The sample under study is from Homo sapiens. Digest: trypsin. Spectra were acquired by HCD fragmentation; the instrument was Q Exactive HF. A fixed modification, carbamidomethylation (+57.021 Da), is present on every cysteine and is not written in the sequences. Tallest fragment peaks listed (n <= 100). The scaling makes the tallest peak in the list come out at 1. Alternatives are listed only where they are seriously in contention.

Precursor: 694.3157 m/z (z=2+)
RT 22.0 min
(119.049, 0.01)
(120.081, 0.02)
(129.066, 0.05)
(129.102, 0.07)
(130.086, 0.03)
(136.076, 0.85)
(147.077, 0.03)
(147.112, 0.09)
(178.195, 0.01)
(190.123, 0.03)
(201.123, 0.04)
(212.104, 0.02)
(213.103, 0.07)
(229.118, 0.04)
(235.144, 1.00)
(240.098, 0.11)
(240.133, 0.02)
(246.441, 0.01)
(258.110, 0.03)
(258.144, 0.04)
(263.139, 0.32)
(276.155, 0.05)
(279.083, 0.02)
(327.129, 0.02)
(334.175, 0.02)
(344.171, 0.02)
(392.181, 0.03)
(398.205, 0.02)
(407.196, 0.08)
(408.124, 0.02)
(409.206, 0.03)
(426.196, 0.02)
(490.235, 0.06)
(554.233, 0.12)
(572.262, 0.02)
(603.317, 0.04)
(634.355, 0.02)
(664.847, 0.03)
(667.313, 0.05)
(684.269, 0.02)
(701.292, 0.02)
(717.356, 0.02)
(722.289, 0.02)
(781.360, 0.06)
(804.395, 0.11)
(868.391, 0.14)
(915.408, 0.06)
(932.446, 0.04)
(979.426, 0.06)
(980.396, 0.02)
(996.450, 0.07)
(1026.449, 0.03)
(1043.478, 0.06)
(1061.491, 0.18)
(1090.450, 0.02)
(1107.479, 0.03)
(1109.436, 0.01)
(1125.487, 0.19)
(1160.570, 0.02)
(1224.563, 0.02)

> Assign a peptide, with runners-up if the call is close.
YVEQSNLM[+15.9949]MEK
Conf.: highly likely, 95%

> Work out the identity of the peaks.
y1-H2O	129.102
y1-NH3	130.086
imm. Y	136.076
y1	147.112
int VE-CO	201.123
int VE	229.118
a2	235.144
int EQ-H2O	240.098
int EQ	258.110
y2-H2O	258.144
b2	263.139
y2	276.155
int M[+15.9949]M	279.083
b3	392.181
y3	407.196
int M[+15.9949]ME	408.124
y4-CH4SO	490.235
y4	554.233
y5-CH4SO	603.317
y5	667.313
y6-CH4SO	717.356
y6	781.360
y7-CH4SO	804.395
y7	868.391
y8-CH4SO	932.446
y8-NH3	979.426
y8	996.450
y9-CH4SO	1061.491
y9-H2O	1107.479
y9	1125.487
y10	1224.563

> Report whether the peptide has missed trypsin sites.
None present.

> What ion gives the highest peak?
Ion: a2. m/z: 235.144. Corresponds to the first 2 residues (YV), charge 1+, minus CO.

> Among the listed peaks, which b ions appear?
b2 and b3.